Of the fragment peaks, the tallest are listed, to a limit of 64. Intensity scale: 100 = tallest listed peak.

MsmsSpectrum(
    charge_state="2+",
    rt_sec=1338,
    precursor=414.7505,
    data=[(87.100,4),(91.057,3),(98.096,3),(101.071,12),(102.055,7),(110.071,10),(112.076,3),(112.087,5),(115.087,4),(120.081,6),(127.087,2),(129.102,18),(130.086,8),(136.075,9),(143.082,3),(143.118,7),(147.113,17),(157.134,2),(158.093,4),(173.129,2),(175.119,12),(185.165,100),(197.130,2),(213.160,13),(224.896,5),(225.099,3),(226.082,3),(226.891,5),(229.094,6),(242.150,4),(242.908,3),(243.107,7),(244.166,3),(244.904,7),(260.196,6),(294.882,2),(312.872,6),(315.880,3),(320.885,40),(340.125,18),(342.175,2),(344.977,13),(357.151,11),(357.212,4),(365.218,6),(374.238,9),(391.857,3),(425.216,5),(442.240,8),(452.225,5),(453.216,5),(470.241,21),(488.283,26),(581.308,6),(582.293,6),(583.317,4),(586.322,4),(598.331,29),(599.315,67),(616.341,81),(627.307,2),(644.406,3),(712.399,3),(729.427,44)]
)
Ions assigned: y1 147.11 | y2 260.20 | y3 374.24 | y4 488.28 | y5 616.34 | y6 729.43 | y6^2 365.22 | b2 213.16 | y1-18 129.10 | y1-17 130.09 | y3-17 357.21 | y5-17 599.32 | y6-17 712.40 | a2 185.17 | internal-NN 229.09 | internal-IQ 242.15 | internal-QN 243.11 | internal-NNL 342.18 | internal-QNN 357.15 | Imm-Q 101.07
Candidates:
* VIQNNLK	0.99
Theoretical neutral mass: 827.4865 Da
Bonds covered: 6 of 6
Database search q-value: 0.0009
Species: Homo sapiens
Order taken from the database: none

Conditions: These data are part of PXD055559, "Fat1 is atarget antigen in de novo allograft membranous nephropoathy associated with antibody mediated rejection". Taxonomy: Homo sapiens. Sample details: material: kidney allograft glomeruli (laser-microdissected, FFPE). Enzymatic digestion was performed using trypsin. The spectra were recorded on Q Exactive.